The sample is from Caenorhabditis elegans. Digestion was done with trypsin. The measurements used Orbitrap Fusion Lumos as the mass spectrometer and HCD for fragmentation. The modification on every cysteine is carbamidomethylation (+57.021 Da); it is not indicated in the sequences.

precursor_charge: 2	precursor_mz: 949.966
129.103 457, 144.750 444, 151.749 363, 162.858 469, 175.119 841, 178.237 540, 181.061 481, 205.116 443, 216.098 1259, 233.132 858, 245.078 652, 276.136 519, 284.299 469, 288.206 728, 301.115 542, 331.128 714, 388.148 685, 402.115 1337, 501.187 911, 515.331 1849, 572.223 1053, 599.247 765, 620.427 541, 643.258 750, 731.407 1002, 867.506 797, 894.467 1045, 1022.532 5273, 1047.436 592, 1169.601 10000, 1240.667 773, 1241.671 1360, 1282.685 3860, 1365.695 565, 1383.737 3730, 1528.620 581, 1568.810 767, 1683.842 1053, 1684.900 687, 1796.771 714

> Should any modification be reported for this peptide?
Nope.

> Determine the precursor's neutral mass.
1897.917 Da. Working: subtract the proton mass 1.00728 from the m/z, then multiply by 2.

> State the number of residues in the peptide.
The peptide has 17 residues.

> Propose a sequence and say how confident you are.
1) SQDGQTLFAGYTDNIIR - 0.99

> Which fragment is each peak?
175.119 y1
288.206 y2
515.331 y4
731.407 y6
894.467 y7
1022.532 y9
1169.601 y10
1282.685 y11
1383.737 y12
1568.810 y14
1683.842 y15
216.098 b2
331.128 b3
388.148 b4
599.247 b6-H2O
276.136 FAG internal
301.115 QDG internal